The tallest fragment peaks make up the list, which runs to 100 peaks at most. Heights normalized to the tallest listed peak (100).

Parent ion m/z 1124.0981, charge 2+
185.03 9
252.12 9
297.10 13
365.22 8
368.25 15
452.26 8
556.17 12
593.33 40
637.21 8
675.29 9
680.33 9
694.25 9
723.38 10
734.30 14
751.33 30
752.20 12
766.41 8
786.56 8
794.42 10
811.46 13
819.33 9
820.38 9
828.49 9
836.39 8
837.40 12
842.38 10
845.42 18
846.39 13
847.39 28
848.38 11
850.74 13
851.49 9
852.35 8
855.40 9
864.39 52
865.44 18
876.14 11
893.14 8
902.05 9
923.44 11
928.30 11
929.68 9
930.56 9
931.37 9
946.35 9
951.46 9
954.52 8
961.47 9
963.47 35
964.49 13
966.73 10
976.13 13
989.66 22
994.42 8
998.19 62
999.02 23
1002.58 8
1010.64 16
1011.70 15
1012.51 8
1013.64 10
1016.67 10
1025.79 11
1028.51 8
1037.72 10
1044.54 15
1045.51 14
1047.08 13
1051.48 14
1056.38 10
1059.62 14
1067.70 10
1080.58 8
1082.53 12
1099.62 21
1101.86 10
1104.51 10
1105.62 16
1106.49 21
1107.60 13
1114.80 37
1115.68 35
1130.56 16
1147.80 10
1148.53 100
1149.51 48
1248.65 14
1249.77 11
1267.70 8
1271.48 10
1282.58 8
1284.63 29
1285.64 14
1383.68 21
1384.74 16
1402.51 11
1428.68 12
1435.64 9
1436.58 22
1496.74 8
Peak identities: y3 (297.10) | b3 (365.22) | y4 (368.25) | b4 (452.26) | y6 (593.33) | b6 (680.33) | y7 (694.25) | a7 (723.38) | b7-NH3 (734.30) | b7 (751.33) | b7 isotope (752.20) | a8 (836.39) | b8-NH3 (847.39) | b8-NH3 isotope (848.38) | b8 (864.39) | b8 isotope (865.44) | b9-NH3 (946.35) | y9 (954.52) | b9 (963.47) | b9 isotope (964.49) | y19++ (1010.64) | y10 (1051.48) | y20++ (1067.70) | b10-NH3 (1082.53) | b10 (1099.62) | p-H2O++ (1114.80) | y11-H2O (1130.56) | y11 (1148.53) | y11 isotope (1149.51) | y12 (1284.63) | y12 isotope (1285.64) | y13 (1383.68) | y13 isotope (1384.74) | y14 (1496.74)
Candidate: INHSNNAIVK[+8.0142]PPEMTPQAAAK[+8.0142]
Posterior probability: 0.99
PTMs: a heavy SILAC label on K10 and a heavy SILAC label on K21; Molecular formula: C84[13C]12H159N25[15N]4O30S; Monoisotopic mass: 2246.1812 Da; Explained intensity: 47%; Cleavages seen: 15 of 20; Precursor neutral mass: 2246.182 Da; Residues the ladder does not order: E13-M14, P16-Q17, A19-K21

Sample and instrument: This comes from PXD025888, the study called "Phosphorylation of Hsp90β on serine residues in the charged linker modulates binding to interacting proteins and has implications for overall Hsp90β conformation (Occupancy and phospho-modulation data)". Sample organism: Homo sapiens. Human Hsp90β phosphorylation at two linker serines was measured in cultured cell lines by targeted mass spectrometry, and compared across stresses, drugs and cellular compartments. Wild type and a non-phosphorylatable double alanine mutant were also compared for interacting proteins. MS/MS acquired on Orbitrap Fusion. Low-resolution MS/MS; allow 0.5 m/z on fragment masses.